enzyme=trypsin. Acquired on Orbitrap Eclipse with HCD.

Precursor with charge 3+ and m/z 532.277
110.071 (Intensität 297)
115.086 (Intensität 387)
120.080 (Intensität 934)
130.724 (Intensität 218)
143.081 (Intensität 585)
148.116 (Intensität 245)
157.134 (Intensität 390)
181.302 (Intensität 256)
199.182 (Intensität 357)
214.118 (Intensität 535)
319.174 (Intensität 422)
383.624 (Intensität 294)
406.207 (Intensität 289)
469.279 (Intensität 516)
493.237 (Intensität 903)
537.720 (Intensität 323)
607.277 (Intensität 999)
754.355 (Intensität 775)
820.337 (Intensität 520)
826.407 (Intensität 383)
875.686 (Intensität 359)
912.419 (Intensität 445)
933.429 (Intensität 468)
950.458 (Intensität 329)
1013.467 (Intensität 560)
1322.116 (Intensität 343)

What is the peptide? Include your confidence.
{"AAALAALTSAFNSSSGR": "99%"}

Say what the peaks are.
319.174 y3
406.207 y4
493.237 y5
607.277 y6
754.355 y7
912.419 y9
1013.467 y10
143.081 b2
214.118 b3
469.279 b6
115.086 a2
120.080 imm F

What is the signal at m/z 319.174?
That peak, m/z 319.174, is y3: the last 3 residues (SGR), charge 1+.

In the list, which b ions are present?
b2, b3 and b6.

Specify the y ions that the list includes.
y3, y4, y5, y6, y7, y9 and y10.

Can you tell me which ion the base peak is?
The peak at m/z 607.277 is the ion y6, which here means the last 6 residues (NSSSGR), charge 1+.